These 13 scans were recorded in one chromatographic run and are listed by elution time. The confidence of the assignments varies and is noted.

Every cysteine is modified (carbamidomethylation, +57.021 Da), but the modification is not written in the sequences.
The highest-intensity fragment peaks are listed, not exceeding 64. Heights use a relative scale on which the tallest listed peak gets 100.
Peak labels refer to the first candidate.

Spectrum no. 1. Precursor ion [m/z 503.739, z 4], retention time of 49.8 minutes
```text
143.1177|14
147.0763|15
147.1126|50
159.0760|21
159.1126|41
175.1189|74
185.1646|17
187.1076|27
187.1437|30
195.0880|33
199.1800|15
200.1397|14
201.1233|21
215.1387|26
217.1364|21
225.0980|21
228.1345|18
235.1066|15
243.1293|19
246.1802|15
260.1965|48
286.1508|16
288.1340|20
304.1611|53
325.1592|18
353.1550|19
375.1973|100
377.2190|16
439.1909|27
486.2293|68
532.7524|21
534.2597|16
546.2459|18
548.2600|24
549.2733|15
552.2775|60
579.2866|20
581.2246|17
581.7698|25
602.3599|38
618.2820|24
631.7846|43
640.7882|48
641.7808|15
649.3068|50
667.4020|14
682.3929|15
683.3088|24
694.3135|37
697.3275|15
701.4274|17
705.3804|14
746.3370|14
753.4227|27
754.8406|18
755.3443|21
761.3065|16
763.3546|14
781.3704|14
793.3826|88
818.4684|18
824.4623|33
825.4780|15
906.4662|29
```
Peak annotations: y1 (175.1189), y2 (304.1611), y3 (375.1973), y5 (618.2820), b2 (159.0760), b4 (353.1550), b10 2+ (532.7524), b12 2+ (640.7882), b13 2+ (697.3275), b14 2+ (754.8406), b15 3+ (546.2459), y2-H2O (286.1508), y4-NH3 (486.2293), y4-H2O 2+ (243.1293), b6-H2O (549.2733), b12-H2O 2+ (631.7846), a4 (325.1592), b14 2+ 13C (755.3443)
Best match: SAGHTLSCIHSELDQAER isolated at M+1 [low, 50%]; SAGHTISCIHSELDQAER isolated at M+1 [low, 50%]
I/L variants: identical fragment masses.

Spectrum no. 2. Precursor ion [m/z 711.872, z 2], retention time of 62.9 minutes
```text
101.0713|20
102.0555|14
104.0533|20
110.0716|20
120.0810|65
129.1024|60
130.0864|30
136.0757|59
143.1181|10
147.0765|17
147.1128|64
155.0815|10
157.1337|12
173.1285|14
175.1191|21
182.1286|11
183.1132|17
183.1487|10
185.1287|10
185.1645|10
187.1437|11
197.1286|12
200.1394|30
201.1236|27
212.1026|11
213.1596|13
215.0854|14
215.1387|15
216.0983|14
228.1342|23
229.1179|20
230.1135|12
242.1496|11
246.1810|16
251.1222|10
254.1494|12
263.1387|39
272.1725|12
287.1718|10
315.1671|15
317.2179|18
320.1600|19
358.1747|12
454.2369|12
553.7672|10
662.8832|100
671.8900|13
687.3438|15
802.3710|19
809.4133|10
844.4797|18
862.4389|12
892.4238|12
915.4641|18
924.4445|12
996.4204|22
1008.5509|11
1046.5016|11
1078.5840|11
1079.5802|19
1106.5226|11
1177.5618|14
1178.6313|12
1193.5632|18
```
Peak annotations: y1 (147.1128), y2 (246.1810), y3 (317.2179), b7 (892.4238), b9 (1106.5226), b9 2+ (553.7672), b10 (1177.5618), y1-H2O (129.1024), y1-NH3 (130.0864), b4-H3PO4 (454.2369), b9-H3PO4 (1008.5509), b10-H3PO4 (1079.5802), prec-H3PO4 2+ (662.8832)
Best match: LRDS[Phospho]LLNVDAVK [medium, 80%]

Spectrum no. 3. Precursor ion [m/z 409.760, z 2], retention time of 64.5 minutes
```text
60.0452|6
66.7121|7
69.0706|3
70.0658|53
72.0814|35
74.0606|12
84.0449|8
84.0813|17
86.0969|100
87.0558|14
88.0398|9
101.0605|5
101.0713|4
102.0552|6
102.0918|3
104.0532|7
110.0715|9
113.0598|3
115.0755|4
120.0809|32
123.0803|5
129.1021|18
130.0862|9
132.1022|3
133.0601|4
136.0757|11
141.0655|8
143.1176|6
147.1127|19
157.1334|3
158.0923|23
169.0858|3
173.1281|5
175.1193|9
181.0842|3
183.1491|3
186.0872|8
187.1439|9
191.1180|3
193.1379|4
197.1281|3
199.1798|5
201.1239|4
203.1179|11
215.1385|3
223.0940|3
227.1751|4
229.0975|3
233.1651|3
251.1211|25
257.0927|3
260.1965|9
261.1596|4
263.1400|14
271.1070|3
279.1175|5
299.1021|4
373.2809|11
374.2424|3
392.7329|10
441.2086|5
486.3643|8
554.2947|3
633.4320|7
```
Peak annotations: y1 (147.1127), y2 (260.1965), y3 (373.2809), y4 (486.3643), y5 (633.4320), b2 (186.0872), y1-H2O (129.1021), y1-NH3 (130.0862), a1 (87.0558), a2 (158.0923), FIL internal (374.2424), K-NH3 immonium (84.0813), L/I immonium (86.0969), F immonium (120.0809)
Best match: NAFILLK [medium, 80%]

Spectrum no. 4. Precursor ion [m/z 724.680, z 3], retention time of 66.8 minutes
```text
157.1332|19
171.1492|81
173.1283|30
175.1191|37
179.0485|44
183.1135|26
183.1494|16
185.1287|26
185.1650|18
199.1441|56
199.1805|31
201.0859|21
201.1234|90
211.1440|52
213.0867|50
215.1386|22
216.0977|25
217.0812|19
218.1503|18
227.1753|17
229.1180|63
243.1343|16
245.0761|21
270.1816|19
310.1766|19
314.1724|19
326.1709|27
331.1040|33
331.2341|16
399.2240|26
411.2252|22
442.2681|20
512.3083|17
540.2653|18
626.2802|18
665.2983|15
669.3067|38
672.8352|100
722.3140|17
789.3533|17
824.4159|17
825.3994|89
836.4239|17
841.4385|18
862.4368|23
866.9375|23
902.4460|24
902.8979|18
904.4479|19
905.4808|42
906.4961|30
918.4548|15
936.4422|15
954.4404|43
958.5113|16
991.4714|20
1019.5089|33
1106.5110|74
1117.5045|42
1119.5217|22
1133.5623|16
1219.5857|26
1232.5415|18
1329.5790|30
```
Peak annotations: y2 (310.1766), y3 (411.2252), y4 (540.2653), y5 (669.3067), y7 (825.3994), y8 (954.4404), y9 (1117.5045), y10 (1232.5415), y11 (1329.5790), y11 2+ (665.2983), y12 2+ (722.3140), b2 (199.1441), b3 (270.1816), b4 (399.2240), b5 (512.3083), b8 (841.4385), y8-H2O (936.4422), b8-NH3 (824.4159), a2 (171.1492), AEI internal (314.1724)
Best match: VVAEITNNPDYEGVEETYK isolated at M+2 [high, 99%]
Matched intensity: 32%
Bond coverage: 14 of 18
Stretches of unproven order: T6-N7, G13-V14, Y18-K19

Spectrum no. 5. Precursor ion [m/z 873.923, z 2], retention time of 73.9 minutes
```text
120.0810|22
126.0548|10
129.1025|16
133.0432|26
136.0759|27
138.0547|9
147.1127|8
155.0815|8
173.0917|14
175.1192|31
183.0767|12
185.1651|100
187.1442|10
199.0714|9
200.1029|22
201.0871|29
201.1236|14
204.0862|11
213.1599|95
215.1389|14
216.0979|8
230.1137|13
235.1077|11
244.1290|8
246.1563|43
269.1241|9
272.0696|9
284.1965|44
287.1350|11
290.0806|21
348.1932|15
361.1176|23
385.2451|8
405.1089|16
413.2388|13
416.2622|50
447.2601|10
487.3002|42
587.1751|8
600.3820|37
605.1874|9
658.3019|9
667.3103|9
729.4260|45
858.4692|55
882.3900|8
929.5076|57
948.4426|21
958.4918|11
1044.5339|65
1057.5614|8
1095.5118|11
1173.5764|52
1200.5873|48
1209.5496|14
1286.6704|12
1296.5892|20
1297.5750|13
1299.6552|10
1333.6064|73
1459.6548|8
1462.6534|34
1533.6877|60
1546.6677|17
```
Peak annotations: y1 (175.1192), y2 (246.1563), y4 (416.2622), y5 (487.3002), y6 (600.3820), y7 (729.4260), y8 (858.4692), y9 (929.5076), y10 (1044.5339), y11 (1173.5764), y12 (1333.6064), y12 2+ (667.3103), y13 (1462.6534), y14 (1533.6877), b2 (213.1599), b3 (284.1965), b4 (413.2388), y12-H2O 2+ (658.3019), a2 (185.1651), a4 (385.2451), AE-CO internal (173.0917), AE-H2O internal (183.0767), AE internal (201.0871), EC-H2O internal (272.0696), EC internal (290.0806), AEC internal (361.1176), CED internal (405.1089), C(cam) immonium (133.0432)
Best match: LVAECEDAEELAGIAR isolated at M+1 [high, 99%]
Matched intensity: 69%
Bond coverage: 13 of 15
Stretches of unproven order: L1-V2, G13-I14

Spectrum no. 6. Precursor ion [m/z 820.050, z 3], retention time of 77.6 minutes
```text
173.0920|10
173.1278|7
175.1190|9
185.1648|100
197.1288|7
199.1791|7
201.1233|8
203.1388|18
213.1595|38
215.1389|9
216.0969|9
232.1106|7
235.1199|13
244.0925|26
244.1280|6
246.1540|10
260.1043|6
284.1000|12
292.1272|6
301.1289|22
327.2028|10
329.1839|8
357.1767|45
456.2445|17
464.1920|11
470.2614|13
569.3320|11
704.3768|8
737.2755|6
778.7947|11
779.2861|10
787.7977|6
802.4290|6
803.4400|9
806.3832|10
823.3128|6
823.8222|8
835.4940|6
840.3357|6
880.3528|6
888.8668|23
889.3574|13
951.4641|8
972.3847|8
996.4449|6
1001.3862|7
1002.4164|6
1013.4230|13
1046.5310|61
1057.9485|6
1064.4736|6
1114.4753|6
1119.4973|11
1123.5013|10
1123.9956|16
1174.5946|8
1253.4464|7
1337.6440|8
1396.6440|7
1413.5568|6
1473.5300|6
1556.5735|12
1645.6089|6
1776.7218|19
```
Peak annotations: y2 (203.1388), y12 (1413.5568), y14 2+ (840.3357), y15 (1776.7218), y15 2+ (888.8668), y19 2+ (1123.5013), b2 (213.1595), b3 (327.2028), b4 (456.2445), b5 (569.3320), b17 2+ (996.4449), y9-NH3 (1002.4164), y15-NH3 2+ (880.3528), y18-NH3 2+ (1057.9485), y19-H2O 2+ (1114.4753), b19-H2O 2+ (1119.4973), a2 (185.1648), NEL internal (357.1767), NELL internal (470.2614), y19 2+ 13C (1123.9956)
Best match: LVNELLPHEACYQDHDGYTAL [fairly high, 90%]
Matched intensity: 45%
Bond coverage: 9 of 20
Stretches of unproven order: L1-V2, H8-E9, A10-G17, Y18-T19, A20-L21

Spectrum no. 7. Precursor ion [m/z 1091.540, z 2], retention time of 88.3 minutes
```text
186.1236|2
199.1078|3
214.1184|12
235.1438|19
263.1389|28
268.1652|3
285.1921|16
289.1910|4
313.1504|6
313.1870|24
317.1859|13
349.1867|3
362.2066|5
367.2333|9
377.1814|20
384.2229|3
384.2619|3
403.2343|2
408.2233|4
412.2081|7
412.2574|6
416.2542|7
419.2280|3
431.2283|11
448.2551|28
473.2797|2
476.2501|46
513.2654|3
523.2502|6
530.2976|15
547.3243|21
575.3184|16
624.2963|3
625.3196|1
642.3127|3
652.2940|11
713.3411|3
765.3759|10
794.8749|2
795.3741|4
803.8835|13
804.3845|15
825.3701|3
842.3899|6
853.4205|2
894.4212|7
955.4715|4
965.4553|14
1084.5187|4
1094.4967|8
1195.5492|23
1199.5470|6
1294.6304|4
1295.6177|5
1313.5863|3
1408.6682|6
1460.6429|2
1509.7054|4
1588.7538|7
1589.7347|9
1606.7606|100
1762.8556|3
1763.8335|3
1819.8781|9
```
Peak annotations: y3 (408.2233), y4 (523.2502), y5 (652.2940), y6 (765.3759), y7 (894.4212), y8 (965.4553), y9 (1094.4967), y10 (1195.5492), y12 (1408.6682), y13 (1509.7054), y14 (1606.7606), y14 2+ (803.8835), y15 2+ (853.4205), y16 (1762.8556), y17 (1819.8781), b2 (263.1389), b3 (362.2066), b4 (419.2280), b5 (476.2501), b6 (575.3184), y14-H2O (1588.7538), y14-NH3 (1589.7347), y14-H2O 2+ (794.8749), y14-NH3 2+ (795.3741), a2 (235.1438), a5 (448.2551), a6 (547.3243), NV-CO internal (186.1236), PT internal (199.1078), NV internal (214.1184), PTN internal (313.1504), VGGV internal (313.1870), YVGG internal (377.1814), PTNVT internal (513.2654), PTNVTE internal (642.3127), y14 2+ 13C (804.3845)
Best match: VYVGGVPTNVTEAEIEDNFK isolated at M+1 [high, 99%]
Matched intensity: 77%
Bond coverage: 15 of 19
Stretches of unproven order: V1-Y2, N9-V10, N18-K20

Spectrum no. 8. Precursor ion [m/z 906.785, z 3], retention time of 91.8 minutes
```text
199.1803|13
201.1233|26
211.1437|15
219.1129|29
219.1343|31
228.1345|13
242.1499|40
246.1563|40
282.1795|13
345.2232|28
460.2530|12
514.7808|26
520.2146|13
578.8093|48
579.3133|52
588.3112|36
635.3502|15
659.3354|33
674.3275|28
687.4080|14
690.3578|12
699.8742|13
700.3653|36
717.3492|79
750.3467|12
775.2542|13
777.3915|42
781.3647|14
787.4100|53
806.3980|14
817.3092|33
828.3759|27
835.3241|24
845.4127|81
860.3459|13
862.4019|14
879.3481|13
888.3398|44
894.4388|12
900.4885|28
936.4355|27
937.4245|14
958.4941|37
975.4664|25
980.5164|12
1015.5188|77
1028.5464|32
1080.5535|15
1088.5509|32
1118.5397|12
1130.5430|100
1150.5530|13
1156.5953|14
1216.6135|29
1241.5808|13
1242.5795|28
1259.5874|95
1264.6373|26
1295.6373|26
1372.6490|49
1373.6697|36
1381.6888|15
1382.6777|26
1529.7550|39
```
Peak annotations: y2 (246.1563), y3 (345.2232), y4 (460.2530), y5 (588.3112), y6 (717.3492), y7 (845.4127), y8 (958.4941), y9 (1015.5188), y10 (1130.5430), y11 (1259.5874), y12 (1372.6490), y22 2+ (1264.6373), b8 (862.4019), b9 (975.4664), b10 (1088.5509), b11 (1216.6135), y7-NH3 (828.3759), y11-H2O (1241.5808), y11-NH3 (1242.5795), y14-NH3 2+ (806.3980), LQ internal (242.1499), PPQDHV internal (674.3275), PQDHVI internal (690.3578)
Best match: GMPPQDHVILQQLEDGLQEQDVAR isolated at M+2 [high, 99%]
Matched intensity: 49%
Bond coverage: 16 of 23
Stretches of unproven order: G1-M2, P3-V8, A23-R24

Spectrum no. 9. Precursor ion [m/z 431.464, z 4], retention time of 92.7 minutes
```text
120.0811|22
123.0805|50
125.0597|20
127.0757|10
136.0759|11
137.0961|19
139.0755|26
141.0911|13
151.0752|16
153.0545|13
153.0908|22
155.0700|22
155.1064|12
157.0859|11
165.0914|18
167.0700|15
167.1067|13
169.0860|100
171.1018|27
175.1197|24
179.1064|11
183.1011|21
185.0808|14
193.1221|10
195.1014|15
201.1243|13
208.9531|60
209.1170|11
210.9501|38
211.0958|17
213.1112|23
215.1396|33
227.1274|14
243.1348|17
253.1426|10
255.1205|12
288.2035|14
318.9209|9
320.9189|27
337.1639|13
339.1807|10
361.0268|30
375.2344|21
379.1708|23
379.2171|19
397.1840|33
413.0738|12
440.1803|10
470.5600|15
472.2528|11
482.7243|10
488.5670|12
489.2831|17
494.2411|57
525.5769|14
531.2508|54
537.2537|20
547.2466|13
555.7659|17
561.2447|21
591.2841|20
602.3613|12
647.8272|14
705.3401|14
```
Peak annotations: y1 (175.1197), y2 (288.2035), y3 (375.2344), y4 (489.2831), y5 (602.3613), y10 2+ (555.7659), y11 2+ (591.2841), y12 2+ (647.8272), y13 2+ (705.3401), b2 (243.1348), y4-NH3 (472.2528), a2 (215.1396)
Best match: LEADLAAAQAELNSLR + a calcium ion in place of two protons (+37.947 Da) (site open) [fairly high, 90%]

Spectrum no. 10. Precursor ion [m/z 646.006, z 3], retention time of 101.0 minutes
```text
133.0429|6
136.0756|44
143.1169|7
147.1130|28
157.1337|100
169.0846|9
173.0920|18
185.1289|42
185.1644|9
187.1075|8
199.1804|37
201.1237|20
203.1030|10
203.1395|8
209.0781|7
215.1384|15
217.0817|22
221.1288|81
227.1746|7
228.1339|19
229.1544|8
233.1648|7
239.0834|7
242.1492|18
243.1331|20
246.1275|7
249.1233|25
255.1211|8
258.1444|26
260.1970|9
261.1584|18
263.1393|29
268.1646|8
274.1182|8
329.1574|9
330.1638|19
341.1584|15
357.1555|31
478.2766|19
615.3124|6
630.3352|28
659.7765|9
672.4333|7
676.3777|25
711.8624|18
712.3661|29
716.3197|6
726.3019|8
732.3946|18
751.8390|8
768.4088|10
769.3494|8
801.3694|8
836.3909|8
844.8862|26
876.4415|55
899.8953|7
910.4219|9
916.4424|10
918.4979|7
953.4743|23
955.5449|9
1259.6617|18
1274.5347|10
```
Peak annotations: nothing assigned
Best match: no peptide assigned

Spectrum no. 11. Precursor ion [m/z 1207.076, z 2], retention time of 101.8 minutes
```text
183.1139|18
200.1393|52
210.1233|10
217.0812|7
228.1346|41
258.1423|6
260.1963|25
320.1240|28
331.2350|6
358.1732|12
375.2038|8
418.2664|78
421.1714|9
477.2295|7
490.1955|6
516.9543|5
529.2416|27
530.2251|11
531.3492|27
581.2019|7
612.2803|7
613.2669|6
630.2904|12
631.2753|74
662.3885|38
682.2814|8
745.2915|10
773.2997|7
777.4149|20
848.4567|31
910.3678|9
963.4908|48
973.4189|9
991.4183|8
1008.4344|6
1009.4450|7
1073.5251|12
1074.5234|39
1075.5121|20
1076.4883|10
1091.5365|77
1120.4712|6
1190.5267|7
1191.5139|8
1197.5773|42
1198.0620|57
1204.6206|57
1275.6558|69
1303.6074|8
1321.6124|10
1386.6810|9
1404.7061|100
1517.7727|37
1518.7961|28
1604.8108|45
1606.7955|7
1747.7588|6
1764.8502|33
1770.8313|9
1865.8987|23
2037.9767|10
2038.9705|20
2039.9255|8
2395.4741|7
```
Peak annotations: y2 (260.1963), y3 (331.2350), y4 (418.2664), y5 (531.3492), y6 (662.3885), y7 (777.4149), y8 (848.4567), y9 (963.4908), y10 (1091.5365), y11 (1204.6206), y12 (1275.6558), y13 (1404.7061), y14 (1517.7727), y15 (1604.8108), y16 (1764.8502), y17 (1865.8987), y19 (2037.9767), b2 (228.1346), b3 (375.2038), b9 (1008.4344), b12 (1321.6124), y10-H2O (1073.5251), y10-NH3 (1074.5234), y13-H2O (1386.6810), b2-H2O (210.1233), b3-NH3 (358.1732), b5-H2O (529.2416), b5-NH3 (530.2251), b6-H2O (630.2904), b6-NH3 (631.2753), b9-NH3 (991.4183), b10-NH3 (1120.4712), b11-H2O (1190.5267), b11-NH3 (1191.5139), b12-H2O (1303.6074), a2 (200.1393), prec-H2O 2+ (1197.5773), prec-NH3 2+ (1198.0620), DT internal (217.0812), FGD internal (320.1240), FGDT internal (421.1714), CSIE internal (490.1955), b9 13C (1009.4450), y19 13C (2038.9705)
Best match: QVFGDTCSIEAIQDADMISALK isolated at M+1 [high, 99%]
Matched intensity: 87%
Bond coverage: 18 of 21
Stretches of unproven order: Q1-V2, G4-D5, L21-K22

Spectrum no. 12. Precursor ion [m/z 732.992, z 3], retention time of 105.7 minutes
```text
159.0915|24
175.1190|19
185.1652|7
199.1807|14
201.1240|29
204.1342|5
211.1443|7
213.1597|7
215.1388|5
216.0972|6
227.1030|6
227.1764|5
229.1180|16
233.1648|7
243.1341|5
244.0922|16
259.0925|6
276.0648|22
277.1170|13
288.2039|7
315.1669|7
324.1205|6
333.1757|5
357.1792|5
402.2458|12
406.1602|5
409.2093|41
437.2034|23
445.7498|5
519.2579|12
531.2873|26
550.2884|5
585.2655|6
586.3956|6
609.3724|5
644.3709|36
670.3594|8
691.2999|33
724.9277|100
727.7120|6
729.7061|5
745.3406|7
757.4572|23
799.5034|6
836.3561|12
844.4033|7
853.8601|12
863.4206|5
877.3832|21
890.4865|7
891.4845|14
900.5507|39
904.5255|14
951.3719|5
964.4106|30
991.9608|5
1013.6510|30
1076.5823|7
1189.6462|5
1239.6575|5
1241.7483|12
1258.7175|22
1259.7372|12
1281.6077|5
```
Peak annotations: y2 (204.1342), y3 (333.1757), y4 (519.2579), y6 (691.2999), y7 (877.3832), y8 (964.4106), b2 (277.1170), b3 (406.1602), b6 (745.3406), b7 (844.4033), y3-H2O (315.1669), W immonium (159.0915)
Best match: FEEEPLVCDISWGDWEGK isolated at M+1 [high, 99%]
Matched intensity: 19%
Bond coverage: 10 of 17
Stretches of unproven order: F1-E2, E4-L6, C8-I10, G13-D14, G17-K18

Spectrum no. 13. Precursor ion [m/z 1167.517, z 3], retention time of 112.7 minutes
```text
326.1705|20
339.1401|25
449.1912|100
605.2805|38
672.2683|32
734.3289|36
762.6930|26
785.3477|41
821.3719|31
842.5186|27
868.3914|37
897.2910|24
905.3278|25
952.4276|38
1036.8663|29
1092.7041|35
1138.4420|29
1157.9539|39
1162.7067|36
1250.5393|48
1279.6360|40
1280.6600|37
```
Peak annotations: y3 (449.1912), y5 (605.2805), y6 (734.3289), y11 (1250.5393), b6 (672.2683), b7 (785.3477), b8-H2O (868.3914), DPL internal (326.1705)
Best match: CDPLDAITLGPFTCVSNNCISDNLSEGVCNR isolated at M+2 [low, 45%]; CDPLDAITLGPFTCVSNN[Deamidated]CISDNLSEGVCNR isolated at M+1 [very low, 5%]; CDPLDAITLGPFTCVSN[Deamidated]NCISDNLSEGVCNR isolated at M+1 [very low, 5%]
The 1 Da shift has two readings: isotope or deamidation.

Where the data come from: The material is from Giardia lamblia ATCC 50803. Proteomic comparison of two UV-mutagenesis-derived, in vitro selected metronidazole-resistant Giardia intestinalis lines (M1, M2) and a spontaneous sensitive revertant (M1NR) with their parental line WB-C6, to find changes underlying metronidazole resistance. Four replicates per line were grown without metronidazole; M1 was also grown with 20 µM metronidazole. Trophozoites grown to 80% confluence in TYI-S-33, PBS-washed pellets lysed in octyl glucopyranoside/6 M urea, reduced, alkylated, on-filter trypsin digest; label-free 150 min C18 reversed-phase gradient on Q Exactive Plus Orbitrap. The sample: material: trophozoite cells; medium: TYI-S-33; strain: WB-C6; genotype: parental, metronidazole sensitive. Cleaved with trypsin. The peptide ions were fragmented by HCD; the mass spectrometer was Q Exactive Plus.